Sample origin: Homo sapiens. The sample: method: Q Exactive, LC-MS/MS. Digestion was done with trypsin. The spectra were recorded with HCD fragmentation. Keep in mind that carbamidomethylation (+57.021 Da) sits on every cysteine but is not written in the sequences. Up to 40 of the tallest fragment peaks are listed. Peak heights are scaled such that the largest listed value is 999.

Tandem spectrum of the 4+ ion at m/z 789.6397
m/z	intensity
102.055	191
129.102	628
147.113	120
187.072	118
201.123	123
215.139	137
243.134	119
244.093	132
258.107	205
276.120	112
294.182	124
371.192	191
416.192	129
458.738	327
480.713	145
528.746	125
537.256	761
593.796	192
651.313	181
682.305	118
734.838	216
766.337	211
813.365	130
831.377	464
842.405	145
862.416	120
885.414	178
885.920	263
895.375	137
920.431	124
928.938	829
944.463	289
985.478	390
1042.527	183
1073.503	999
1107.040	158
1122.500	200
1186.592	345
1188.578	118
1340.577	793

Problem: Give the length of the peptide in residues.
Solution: Number of residues: 27.

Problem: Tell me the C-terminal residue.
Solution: Lysine (K).

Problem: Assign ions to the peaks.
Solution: 102.06 [imm. E], 129.10 [y1-H2O], 147.11 [y1], 201.12 [internal SI], 215.14 [internal TI], 243.13 [internal IE], 244.09 [internal EN], 258.11 [internal SST-H2O], 276.12 [internal SST], 294.18 [y2], 416.19 [b7++], 528.75 [b9-NH3++], 593.80 [b10++], 651.31 [y5], 734.84 [y12++], 766.34 [y6], 813.37 [b7-H2O], 831.38 [b7], 885.41 [y15++], 885.92 [y15++ isotope], 895.38 [y7], 920.43 [y16-NH3++], 928.94 [y16++], 944.46 [b8], 985.48 [y17++], 1073.50 [b9], 1186.59 [b10], 1340.58 [y11]

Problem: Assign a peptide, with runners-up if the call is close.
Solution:
- LCARENSIEILSSTIKPYNAEDNENFK (0.99)

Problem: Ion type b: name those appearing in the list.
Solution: b7, b8, b9 and b10.